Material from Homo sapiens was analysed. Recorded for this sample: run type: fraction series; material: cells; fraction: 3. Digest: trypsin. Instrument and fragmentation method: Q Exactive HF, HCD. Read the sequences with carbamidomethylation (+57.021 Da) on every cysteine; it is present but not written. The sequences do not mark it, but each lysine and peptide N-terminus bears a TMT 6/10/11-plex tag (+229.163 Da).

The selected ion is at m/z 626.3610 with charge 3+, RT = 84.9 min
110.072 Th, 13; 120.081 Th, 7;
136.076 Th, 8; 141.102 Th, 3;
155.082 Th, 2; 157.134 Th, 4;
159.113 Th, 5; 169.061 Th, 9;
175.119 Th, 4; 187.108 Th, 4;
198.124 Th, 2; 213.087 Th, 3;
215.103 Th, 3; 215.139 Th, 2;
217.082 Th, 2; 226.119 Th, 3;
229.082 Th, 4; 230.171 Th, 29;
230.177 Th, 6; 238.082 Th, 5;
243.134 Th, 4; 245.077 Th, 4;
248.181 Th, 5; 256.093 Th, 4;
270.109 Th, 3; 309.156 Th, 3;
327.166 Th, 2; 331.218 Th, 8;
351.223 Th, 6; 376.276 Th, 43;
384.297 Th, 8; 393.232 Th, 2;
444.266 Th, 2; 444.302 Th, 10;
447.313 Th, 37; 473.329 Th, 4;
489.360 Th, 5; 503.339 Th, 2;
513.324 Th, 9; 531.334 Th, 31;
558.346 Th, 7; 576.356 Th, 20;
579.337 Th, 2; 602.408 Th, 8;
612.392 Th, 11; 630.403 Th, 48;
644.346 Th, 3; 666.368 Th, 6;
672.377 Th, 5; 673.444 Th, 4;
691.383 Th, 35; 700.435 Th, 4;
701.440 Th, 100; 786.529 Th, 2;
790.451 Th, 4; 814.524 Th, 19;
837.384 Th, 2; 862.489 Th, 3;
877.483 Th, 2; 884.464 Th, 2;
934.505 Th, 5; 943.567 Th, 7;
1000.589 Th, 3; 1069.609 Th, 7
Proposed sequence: TLSVAIEGSVDEAK
Confidence: 0.99
Modifications: only the fixed ones
Mass error: +2.8 ppm
Intensity explained: 77%
Bond coverage: 13 of 13
Protein: THO complex subunit 5 (THOC5, Q13769)
Residues: 285-298
Order taken from the database: none
Fragment matches:
110.072 Th, 13 [?]; 120.081 Th, 7 [?];
136.076 Th, 8 [?]; 141.102 Th, 3 [?];
155.082 Th, 2 [?]; 157.134 Th, 4 [?];
159.113 Th, 5 [int. SV-CO]; 169.061 Th, 9 [?];
175.119 Th, 4 [?]; 187.108 Th, 4 [int. SV];
198.124 Th, 2 [?]; 213.087 Th, 3 [?];
215.103 Th, 3 [int. VD]; 215.139 Th, 2 [int. IE-CO];
217.082 Th, 2 [int. DE-CO]; 226.119 Th, 3 [?];
229.082 Th, 4 [?]; 230.171 Th, 29 [tag ion];
230.177 Th, 6 [?]; 238.082 Th, 5 [?];
243.134 Th, 4 [int. IE]; 245.077 Th, 4 [int. DE];
248.181 Th, 5 [?]; 256.093 Th, 4 [?];
270.109 Th, 3 [?]; 309.156 Th, 3 [?];
327.166 Th, 2 [?]; 331.218 Th, 8 [b(1)];
351.223 Th, 6 [?]; 376.276 Th, 43 [y(1)];
384.297 Th, 8 [?]; 393.232 Th, 2 [?];
444.266 Th, 2 [?]; 444.302 Th, 10 [b(2)];
447.313 Th, 37 [y(2)]; 473.329 Th, 4 [?];
489.360 Th, 5 [?]; 503.339 Th, 2 [a(3)];
513.324 Th, 9 [b(3)-H2O]; 531.334 Th, 31 [b(3)];
558.346 Th, 7 [y(3)-H2O]; 576.356 Th, 20 [y(3)];
579.337 Th, 2 [?]; 602.408 Th, 8 [a(4)];
612.392 Th, 11 [b(4)-H2O]; 630.403 Th, 48 [b(4)];
644.346 Th, 3 [?]; 666.368 Th, 6 [?];
672.377 Th, 5 [?]; 673.444 Th, 4 [a(5)];
691.383 Th, 35 [y(4)]; 700.435 Th, 4 [?];
701.440 Th, 100 [b(5)]; 786.529 Th, 2 [a(6)];
790.451 Th, 4 [y(5)]; 814.524 Th, 19 [b(6)];
837.384 Th, 2 [?]; 862.489 Th, 3 [?];
877.483 Th, 2 [y(6)]; 884.464 Th, 2 [?];
934.505 Th, 5 [y(7)]; 943.567 Th, 7 [b(7)];
1000.589 Th, 3 [b(8)]; 1069.609 Th, 7 [b(9)-H2O]